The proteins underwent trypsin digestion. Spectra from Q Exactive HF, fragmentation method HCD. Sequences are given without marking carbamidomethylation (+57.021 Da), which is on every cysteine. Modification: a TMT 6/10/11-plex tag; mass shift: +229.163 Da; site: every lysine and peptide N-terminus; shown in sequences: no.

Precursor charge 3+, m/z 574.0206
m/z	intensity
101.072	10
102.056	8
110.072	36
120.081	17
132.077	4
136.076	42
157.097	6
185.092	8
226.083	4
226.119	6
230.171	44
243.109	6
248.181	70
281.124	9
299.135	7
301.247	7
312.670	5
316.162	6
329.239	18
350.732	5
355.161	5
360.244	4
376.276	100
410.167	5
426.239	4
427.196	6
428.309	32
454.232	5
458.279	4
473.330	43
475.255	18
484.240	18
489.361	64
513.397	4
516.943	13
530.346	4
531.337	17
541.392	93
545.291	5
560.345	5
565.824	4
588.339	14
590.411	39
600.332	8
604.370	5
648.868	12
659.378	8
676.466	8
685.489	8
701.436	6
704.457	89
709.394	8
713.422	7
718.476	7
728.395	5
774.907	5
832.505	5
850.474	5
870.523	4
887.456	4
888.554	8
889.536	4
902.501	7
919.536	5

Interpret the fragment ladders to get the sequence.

The precursor m/z of 574.0206 at charge 3+ translates to a neutral mass of 1719.040 Da.

y series | from C-terminus | start H2O + H+ (19.018):
y1 376.276: +357.258 = K(+229.16)
y2 489.361: +113.085 = L/I
y3 590.411: +101.050 = T
y4 718.476: +128.065 = Q
y5 832.505: +114.029 = N
y6 919.536: +87.031 = S
Mass difference, last y ion to MH+: 800.51 = an unassigned stretch

Stepping through the b ions from the N-terminus, beginning from a proton (1.007):
b1 329.239: +328.232 = V with the terminal +229.16
b2 428.309: +99.070 = V
b3 541.392: +113.083 = L/I
b4 704.457: +163.065 = Y
b6 888.554: +184.097 = tentatively P + S, order unknown

Given the precursor mass, the b ion at 704.457 and the y ion at 919.536 break bonds that are 97.06 apart: P

Matched to VVLYPSNQTLK, 1719.034 Da calc. Telling L from I takes more than these masses.

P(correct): 0.99
Peak identities: immonium Q (101.072) | immonium Y (136.076) | int(PS-CO) (157.097) | int(PS) (185.092) | tag ion (230.171) | int(NQ) (243.109) | int(PSN-H2O) (281.124) | int(PSN) (299.135) | a1 (301.247) | b1 (329.239) | y4-H2O²⁺ (350.732) | y1 (376.276) | int(PSNQ) (427.196) | b2 (428.309) | y2 (489.361) | a3 (513.397) | b3 (541.392) | y3 (590.411) | a4 (676.466) | y4-NH3 (701.436) | b4 (704.457) | y4 (718.476) | y5 (832.505) | b6-H2O (870.523) | b6 (888.554) | y6 (919.536)